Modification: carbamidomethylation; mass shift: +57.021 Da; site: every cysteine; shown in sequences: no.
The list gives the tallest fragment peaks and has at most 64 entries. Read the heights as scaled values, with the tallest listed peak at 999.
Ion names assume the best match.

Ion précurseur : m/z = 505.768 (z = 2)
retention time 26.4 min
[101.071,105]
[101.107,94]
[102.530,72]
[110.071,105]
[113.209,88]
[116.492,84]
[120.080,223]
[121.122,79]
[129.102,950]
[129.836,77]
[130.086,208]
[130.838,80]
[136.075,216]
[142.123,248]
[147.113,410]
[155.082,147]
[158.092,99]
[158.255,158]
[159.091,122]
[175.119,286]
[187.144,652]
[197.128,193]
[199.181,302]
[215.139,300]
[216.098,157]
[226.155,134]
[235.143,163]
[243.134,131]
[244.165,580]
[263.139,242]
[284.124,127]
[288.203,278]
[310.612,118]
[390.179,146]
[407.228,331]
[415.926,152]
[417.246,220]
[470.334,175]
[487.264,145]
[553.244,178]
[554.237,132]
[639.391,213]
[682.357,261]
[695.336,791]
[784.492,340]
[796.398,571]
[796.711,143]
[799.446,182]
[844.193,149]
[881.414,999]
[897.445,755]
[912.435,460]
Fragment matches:
y1 +K 147.113
y2 +P 244.165
y3 +Y 407.228
y5 +FQ 682.357
y6 +N 796.398
y7 +T 897.445
b2 +IT 215.139
y1-18 129.102
y1-17 130.086
y2-18 226.155
b2-18 197.128
a2 187.144
internal-NFQ 390.179
internal-NFQY 553.244
imm Q 101.071
imm K 101.107
imm F 120.080
imm Y 136.075
Possible peptides:
* ITNFQYPK: 99%
Modified residues: none; Share of listed intensity explained: 46%; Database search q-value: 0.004; Neutral mass: 1009.521 Da

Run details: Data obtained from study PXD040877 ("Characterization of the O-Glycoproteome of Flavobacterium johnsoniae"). The biological material was derived from Flavobacterium johnsoniae UW101. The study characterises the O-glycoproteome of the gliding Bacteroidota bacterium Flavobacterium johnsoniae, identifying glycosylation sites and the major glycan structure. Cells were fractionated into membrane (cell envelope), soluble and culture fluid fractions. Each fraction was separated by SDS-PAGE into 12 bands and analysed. Conditions of this sample: strain: UW101; extract: SDS-PAGE gel bands, trypsin digest. The proteins were cleaved with trypsin. The data come from Orbitrap Fusion Lumos.